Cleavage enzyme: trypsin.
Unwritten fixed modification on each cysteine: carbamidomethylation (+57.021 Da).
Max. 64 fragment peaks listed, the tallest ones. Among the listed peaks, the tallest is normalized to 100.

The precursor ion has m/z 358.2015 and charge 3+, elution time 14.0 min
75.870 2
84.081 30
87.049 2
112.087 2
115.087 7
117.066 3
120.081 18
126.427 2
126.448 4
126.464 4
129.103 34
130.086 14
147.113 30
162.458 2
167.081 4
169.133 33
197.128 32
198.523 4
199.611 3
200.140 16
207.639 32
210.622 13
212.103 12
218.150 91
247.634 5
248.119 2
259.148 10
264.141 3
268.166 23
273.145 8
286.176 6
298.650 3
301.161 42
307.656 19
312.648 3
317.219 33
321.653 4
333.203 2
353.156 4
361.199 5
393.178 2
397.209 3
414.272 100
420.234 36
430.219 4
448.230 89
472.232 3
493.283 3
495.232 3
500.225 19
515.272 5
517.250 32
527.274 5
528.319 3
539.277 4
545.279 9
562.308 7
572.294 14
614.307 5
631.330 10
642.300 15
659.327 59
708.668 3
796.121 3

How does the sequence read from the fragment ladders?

The 3+ precursor at m/z 358.2015 corresponds to a neutral mass of 1071.583 Da.

y series, reading in from the C-terminus, initial value water plus a proton (19.018):
y1 147.113: +128.095 = K
y2 218.150: +71.037 = A
y3 317.219: +99.069 = V
y4 414.272: +97.053 = P
y5 528.319: +114.047 = N
Remainder from the last y ion to MH+: 544.27 = a gap of unknown composition

The b ions, taken from the N-terminus, build up from a proton (1.007):
b 301.161: +300.154 = a gap of unknown composition
b 448.230: +147.069 = F
b 545.279: +97.049 = P
b 659.327: +114.048 = N

Putting the steps together: [300.154 Da]FPNPVAK. This is not a full sequence.

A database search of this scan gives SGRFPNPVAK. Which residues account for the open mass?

300.154: SGR, 300.155 by calculation
The whole peptide comes to 1071.583 Da, against 1071.583 measured.

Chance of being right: 99%
Labelled peaks:
84.08 imm. K-NH3
112.09 imm. R-NH3
117.07 a2
120.08 imm. F
129.10 y1-H2O
130.09 y1-NH3
147.11 y1
169.13 int(PV-CO)
197.13 int(PV)
200.14 y2-H2O
207.64 y4++
212.10 int(PN)
218.15 y2
264.14 b5-H2O++
268.17 int(PVA)
273.15 b5++
301.16 b3
317.22 y3
321.65 b6-NH3++
361.20 int(GRF)
414.27 y4
420.23 a4
430.22 b4-H2O
448.23 b4
493.28 y9++
515.27 int(RFPN)
527.27 b5-H2O
528.32 y5
545.28 b5
631.33 a6
642.30 b6-NH3
659.33 b6